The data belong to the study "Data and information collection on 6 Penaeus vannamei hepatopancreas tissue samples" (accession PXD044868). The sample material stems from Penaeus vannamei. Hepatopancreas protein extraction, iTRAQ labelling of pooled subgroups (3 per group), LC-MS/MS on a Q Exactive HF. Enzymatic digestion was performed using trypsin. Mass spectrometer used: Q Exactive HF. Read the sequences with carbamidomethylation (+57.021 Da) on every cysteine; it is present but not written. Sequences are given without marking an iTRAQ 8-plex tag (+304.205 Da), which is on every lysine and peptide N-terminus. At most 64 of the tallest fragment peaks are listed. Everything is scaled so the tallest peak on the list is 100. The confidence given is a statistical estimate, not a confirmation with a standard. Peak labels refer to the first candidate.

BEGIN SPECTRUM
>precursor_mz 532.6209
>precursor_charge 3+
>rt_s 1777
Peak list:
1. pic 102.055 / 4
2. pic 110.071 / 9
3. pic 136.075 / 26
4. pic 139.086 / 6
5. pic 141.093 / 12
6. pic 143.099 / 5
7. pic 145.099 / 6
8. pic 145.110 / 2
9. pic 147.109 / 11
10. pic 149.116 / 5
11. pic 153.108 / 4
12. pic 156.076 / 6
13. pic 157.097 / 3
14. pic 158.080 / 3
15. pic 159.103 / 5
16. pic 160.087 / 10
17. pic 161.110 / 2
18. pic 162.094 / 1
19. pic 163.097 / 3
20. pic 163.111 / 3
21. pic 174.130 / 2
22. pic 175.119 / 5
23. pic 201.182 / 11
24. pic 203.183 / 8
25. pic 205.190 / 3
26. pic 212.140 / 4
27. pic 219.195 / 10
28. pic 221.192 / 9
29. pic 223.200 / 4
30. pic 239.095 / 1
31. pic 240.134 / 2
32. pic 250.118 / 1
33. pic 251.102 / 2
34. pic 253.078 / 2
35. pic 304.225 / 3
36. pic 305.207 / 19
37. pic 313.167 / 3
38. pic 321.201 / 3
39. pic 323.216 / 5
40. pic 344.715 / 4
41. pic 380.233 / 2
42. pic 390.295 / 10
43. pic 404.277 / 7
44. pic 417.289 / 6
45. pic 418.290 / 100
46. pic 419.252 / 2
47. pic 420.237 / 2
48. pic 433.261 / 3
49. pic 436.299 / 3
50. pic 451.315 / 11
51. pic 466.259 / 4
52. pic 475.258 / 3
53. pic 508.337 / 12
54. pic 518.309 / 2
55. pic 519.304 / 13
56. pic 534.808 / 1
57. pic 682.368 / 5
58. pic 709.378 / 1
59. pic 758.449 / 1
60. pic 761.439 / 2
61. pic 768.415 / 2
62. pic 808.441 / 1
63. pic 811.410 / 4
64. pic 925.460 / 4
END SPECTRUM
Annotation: y(1) 451.32 | y(2) 508.34 | b(1) 404.28 | b(2) 519.30 | b(3) 682.37 | b(4) 811.41 | b(5) 925.46 | y(4)-NH3 768.42 | immonium E 102.06 | immonium Y 136.08
Best match: VDYENYGK
Conf.: near certain
Modifications: only the fixed ones | Elemental formula: C58[13C]14H110N16[15N]2O22 | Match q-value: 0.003 | From protein: Neuroglian (C7M84_016522, A0A3R7PG69) | Position in protein: 291-298 | Stretches of unproven order: none